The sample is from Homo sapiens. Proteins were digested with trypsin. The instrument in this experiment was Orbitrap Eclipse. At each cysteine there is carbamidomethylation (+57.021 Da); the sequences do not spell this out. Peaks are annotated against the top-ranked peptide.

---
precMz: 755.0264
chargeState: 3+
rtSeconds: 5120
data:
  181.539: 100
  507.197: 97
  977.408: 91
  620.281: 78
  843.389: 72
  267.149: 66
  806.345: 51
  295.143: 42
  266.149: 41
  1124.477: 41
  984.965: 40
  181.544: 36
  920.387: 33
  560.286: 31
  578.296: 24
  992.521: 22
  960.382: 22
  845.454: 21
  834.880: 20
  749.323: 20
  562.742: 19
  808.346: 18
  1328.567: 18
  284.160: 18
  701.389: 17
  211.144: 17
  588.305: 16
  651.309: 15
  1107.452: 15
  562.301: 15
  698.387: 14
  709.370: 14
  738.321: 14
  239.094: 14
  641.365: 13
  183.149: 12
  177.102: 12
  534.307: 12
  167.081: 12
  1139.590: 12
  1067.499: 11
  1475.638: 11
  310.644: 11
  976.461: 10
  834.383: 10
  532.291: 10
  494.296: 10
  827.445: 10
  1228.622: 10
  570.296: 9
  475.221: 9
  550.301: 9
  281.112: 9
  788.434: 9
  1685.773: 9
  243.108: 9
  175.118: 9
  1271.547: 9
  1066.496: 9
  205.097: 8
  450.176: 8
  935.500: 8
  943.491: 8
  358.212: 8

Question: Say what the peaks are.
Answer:
mz,ion
175.118,y1
450.176,y3
507.197,y4
620.281,y5
310.644,y5 2+
749.323,y6
806.345,y7
920.387,y8
977.408,y9
1124.477,y10
562.742,y10 2+
1271.547,y11
1328.567,y12
1475.638,y13
738.321,y13 2+
1685.773,y15
843.389,y15 2+
984.965,y18 2+
295.143,b2
578.296,b5
788.434,b7
935.500,b8
992.521,b9
1139.590,b10
960.382,y9-NH3
1107.452,y10-NH3
834.383,y15-H2O 2+
834.880,y15-NH3 2+
976.461,y18-NH3 2+
560.286,b5-H2O
267.149,a2
550.301,a5
177.102,FG-CO internal
183.149,PL-CO internal
205.097,FG internal
211.144,PL internal
266.149,PSV-H2O internal
284.160,PSV internal
358.212,PLF internal
494.296,PSVPL internal
562.301,PLFGF internal
641.365,PSVPLF internal
709.370,PLFGFF internal

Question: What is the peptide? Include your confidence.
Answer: FFPSVPLFGFFGNGEIGCDR
Certainty: 0.99